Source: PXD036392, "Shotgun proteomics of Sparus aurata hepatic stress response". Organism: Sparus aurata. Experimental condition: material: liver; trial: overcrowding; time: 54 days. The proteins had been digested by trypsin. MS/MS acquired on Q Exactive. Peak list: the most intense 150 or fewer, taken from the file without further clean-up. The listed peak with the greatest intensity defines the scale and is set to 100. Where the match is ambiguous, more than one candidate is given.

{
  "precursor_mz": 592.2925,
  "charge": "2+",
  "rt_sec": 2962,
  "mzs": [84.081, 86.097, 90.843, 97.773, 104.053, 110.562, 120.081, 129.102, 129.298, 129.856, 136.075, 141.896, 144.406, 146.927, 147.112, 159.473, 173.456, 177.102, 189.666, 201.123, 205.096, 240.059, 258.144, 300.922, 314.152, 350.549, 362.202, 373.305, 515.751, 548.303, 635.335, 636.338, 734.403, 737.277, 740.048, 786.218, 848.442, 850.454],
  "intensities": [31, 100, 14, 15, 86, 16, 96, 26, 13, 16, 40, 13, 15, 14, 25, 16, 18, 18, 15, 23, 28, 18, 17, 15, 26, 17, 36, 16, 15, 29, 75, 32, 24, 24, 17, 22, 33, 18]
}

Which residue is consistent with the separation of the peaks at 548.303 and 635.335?
Gap 87.032: serine (S), residue mass 87.032.

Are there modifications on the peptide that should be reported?
No, there is none to report.

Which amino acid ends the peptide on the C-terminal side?
Lysine, symbol K.

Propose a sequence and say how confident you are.
1. FGMNVSSVSQK, 99%

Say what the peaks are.
- 147.112: y1
- 362.202: y3
- 548.303: y5
- 635.335: y6
- 734.403: y7
- 848.442: y8
- 205.096: b2
- 129.102: y1-H2O
- 258.144: y2-NH3
- 177.102: a2
- 84.081: immonium K-NH3
- 104.053: immonium M
- 120.081: immonium F
- 636.338: y6 iso1

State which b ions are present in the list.
b2.

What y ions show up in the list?
y1, y3, y5, y6, y7 and y8.